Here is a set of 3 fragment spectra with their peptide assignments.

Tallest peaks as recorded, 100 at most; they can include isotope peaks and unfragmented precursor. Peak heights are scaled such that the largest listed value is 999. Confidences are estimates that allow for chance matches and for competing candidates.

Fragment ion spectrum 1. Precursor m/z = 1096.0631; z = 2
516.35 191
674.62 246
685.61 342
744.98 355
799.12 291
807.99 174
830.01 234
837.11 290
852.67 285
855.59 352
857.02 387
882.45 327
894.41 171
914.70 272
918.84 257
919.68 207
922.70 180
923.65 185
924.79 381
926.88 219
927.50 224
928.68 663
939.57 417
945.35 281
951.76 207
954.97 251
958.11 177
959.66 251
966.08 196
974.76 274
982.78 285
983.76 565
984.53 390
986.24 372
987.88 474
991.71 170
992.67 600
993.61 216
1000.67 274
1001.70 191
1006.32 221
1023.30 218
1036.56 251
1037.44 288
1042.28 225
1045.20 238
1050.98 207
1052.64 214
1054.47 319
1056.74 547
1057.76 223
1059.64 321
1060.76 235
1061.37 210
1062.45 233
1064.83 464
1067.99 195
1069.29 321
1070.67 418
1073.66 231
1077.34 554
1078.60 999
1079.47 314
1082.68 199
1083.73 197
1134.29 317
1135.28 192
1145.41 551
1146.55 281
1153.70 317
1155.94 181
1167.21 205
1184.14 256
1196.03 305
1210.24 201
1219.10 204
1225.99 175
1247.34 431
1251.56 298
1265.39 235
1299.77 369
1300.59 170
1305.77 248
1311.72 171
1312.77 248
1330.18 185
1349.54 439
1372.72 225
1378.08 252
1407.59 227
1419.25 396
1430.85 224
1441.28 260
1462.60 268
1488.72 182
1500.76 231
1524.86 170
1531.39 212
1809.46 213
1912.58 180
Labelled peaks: 685.61: y7 | 855.59: y9 +VA | 1082.68: y12 +GVA | 1153.70: y13 +A | 1311.72: y15 +GT | 1265.39: b12 | 1488.72: b15-H2O
Putative peptide: M[+15.9949]FNDDIQGTAGVAVAGLLGAVR (confidence 90%)

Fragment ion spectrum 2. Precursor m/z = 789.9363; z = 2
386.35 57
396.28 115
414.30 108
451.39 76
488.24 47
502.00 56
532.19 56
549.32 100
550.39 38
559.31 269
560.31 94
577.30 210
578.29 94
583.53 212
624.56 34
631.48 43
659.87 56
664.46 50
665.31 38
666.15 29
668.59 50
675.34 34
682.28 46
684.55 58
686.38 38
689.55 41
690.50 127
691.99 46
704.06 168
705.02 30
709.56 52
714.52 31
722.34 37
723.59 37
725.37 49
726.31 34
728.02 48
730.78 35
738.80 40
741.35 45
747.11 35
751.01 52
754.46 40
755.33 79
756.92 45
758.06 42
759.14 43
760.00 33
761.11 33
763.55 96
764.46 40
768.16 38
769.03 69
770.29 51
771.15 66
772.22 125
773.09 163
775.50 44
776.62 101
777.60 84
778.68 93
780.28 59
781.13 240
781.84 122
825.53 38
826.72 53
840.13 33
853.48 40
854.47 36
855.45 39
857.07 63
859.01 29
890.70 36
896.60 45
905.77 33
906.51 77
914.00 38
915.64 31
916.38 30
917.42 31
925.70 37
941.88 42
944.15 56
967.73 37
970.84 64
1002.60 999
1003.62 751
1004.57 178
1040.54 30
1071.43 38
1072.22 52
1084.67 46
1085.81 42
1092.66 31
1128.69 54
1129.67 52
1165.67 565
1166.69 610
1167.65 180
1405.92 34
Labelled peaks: 451.39: y3 +YIR | 664.46: y5 +NV | 1002.60: y8 +PLQ | 1165.67: y9 +Y | 583.53: y9 2+ | 704.06: y12 2+ +AGI | 414.30: b5 | 577.30: b6 +Y | 915.64: b9 +PLQ | 1128.69: b11 +NV | 396.28: b5-H2O | 559.31: b6-H2O | 386.35: a5 | 549.32: a6 | 781.13: precursor-H2O 2+ | 781.84: precursor-NH3 2+ | 560.31: b6-H2O 13C | 578.29: b6 13C | 1003.62: y8 13C
Putative peptide: ATAGIYPLQNVYIR (confidence 99%)

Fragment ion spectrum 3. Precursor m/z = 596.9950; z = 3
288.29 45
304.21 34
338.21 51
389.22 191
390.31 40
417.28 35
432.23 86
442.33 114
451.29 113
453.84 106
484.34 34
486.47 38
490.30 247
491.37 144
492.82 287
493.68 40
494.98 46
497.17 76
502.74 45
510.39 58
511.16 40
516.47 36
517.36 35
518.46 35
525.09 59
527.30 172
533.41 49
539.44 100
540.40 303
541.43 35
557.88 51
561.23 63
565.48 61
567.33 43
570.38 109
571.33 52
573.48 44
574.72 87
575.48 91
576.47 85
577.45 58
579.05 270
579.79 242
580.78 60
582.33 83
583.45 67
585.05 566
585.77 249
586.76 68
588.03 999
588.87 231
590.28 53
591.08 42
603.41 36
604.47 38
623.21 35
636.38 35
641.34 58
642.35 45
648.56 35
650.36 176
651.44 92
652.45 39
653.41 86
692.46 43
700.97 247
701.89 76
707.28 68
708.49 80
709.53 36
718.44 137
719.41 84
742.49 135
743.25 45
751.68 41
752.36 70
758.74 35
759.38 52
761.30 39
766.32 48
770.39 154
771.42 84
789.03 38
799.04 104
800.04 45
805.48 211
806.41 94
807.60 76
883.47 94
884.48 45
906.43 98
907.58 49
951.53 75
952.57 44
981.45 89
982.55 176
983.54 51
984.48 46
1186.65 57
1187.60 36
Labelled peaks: 288.29: y2 +IR | 389.22: y3 +T | 490.30: y4 +T | 603.41: y5 +I | 718.44: y6 +D | 805.48: y7 +S | 906.43: y8 +T | 453.84: y8 2+ | 510.39: y9 2+ +I | 574.72: y10 2+ +E | 570.38: b5 | 641.34: b6 +A | 770.39: b7 +E | 883.47: b8 +I | 442.33: b8 2+ | 492.82: b9 2+ +T | 1186.65: b11 +SD | 650.36: b12 2+ +I | 700.97: b13 2+ +T | 527.30: b10-H2O 2+ | 585.05: b11-H2O 2+ | 799.04: b15-H2O 2+ | 742.49: b14-H2O 2+ or a7 | 390.31: y3 13C | 571.33: b5 13C | 719.41: y6 13C | 771.42: b7 13C | 806.41: y7 13C | 884.48: b8 13C | 907.58: y8 13C | 1187.60: b11 13C
Putative peptide: LQTQVAEITSDITTIR (confidence 99%)

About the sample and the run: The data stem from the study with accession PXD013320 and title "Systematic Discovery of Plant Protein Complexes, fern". This one is from Ceratopteris richardii. Peptides were generated by digestion with trypsin. Instrument | Orbitrap Fusion. Fragments were measured at unit resolution, so match them within 0.5 m/z.